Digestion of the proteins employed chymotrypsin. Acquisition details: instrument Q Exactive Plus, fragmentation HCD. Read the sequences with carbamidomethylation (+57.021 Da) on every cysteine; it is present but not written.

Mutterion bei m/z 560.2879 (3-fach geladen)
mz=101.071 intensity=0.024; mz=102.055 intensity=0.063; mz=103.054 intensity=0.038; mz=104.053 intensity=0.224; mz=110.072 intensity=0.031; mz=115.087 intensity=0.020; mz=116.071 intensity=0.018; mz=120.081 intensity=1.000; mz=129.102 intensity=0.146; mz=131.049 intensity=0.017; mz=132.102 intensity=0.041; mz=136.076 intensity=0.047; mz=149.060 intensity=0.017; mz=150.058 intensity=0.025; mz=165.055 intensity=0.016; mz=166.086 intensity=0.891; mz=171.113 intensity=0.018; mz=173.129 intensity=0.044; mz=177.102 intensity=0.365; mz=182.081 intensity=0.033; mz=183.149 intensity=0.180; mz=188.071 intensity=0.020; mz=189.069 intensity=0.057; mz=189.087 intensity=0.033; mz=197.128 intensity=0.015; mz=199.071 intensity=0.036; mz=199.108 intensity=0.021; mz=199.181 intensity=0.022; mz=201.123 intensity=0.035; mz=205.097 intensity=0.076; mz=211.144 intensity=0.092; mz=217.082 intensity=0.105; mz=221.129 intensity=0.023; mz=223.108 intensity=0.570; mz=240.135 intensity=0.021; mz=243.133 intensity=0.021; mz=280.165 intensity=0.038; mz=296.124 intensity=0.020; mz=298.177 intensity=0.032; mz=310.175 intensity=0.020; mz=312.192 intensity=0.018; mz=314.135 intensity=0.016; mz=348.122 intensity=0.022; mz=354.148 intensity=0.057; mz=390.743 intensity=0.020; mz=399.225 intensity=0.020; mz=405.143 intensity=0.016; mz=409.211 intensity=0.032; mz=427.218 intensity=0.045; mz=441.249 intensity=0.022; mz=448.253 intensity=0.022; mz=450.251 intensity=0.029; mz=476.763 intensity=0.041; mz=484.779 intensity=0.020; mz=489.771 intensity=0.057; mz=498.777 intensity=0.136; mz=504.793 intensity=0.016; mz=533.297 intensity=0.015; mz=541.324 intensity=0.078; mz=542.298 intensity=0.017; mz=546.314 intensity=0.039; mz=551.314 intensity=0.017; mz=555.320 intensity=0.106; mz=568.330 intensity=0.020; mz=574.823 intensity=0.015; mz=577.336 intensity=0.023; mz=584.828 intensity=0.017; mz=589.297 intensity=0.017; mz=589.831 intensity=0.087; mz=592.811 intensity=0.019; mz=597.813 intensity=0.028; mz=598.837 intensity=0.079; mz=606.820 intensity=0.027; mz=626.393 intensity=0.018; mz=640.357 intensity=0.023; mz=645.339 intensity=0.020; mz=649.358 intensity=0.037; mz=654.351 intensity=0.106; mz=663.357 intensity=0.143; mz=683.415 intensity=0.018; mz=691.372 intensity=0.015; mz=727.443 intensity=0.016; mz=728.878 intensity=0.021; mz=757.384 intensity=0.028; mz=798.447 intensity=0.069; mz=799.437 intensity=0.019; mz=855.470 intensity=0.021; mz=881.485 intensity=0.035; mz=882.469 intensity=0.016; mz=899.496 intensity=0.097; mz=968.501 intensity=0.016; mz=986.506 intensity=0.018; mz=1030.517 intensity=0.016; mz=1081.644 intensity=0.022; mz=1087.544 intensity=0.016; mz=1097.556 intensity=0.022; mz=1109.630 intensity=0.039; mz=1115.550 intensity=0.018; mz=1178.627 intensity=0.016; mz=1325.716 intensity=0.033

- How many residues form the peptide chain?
  15 amino acid residues.

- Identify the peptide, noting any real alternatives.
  {"GDKRIIDTPISEMGF": "very strong"}

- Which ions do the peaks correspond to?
    102.055 E immonium
  104.053 M immonium
  120.081 F immonium
  166.086 y1
  171.113 internal-TP-CO
  173.129 internal-IS-CO
  183.149 internal-PI-CO
  189.069 internal-MG
  189.087 internal-DT-CO
  199.071 internal-DT-H2O
  199.108 internal-TP
  201.123 internal-IS
  205.097 y2-H2O
  211.144 internal-PI
  217.082 internal-DT
  223.108 y2
  280.165 internal-PIS-H2O
  296.124 internal-DTP-H2O
  298.177 internal-PIS
  312.192 internal-TPI
  314.135 internal-DTP
  348.122 internal-SEM
  354.148 y3
  399.225 internal-TPIS
  405.143 internal-SEMG
  427.218 internal-IDTP
  441.249 b8-H2O++
  450.251 b8++
  489.771 b9-H2O++
  498.777 b9++
  546.314 b10-H2O++
  555.320 b10++
  589.831 b11-H2O++
  598.837 b11++
  654.351 b12-H2O++
  663.357 b12++
  683.415 b6
  728.878 b13++
  757.384 b14++
  798.447 b7
  881.485 b8-H2O
  882.469 b8-NH3
  899.496 b8
  1081.644 a10
  1109.630 b10
  1325.716 b12

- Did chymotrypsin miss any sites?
  Missed cleavages: none.

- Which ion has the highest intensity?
  m/z 120.081 is labelled F immonium, which refers to the immonium ion of phenylalanine.